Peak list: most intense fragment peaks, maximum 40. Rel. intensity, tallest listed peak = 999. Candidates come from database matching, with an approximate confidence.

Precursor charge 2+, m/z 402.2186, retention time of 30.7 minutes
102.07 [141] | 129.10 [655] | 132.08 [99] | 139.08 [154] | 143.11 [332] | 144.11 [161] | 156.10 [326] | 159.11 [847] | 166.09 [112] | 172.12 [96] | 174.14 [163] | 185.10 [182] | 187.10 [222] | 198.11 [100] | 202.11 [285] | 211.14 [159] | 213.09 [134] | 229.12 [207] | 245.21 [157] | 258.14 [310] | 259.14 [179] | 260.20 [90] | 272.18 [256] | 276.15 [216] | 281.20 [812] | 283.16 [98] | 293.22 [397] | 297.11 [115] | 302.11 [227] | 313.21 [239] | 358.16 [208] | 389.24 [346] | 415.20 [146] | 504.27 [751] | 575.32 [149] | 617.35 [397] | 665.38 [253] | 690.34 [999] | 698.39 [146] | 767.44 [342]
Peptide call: IWDISGL, good, 90%
Modifications: none
Formula: C38H58N8O11
Calculated mass: 802.4225 Da
Mass error: +0.2 ppm
Share of listed intensity explained: 27%
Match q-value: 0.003
Measured neutral mass: 802.423 Da
Specificity: one end was not made by the enzyme
Residues the ladder does not order: S5-L7
Annotated peaks: 258.14 (y3-H2O), 272.18 (a2), 276.15 (y3), 389.24 (y4), 415.20 (b3), 504.27 (y5), 690.34 (y6)

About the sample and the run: The proteins underwent trypsin digestion.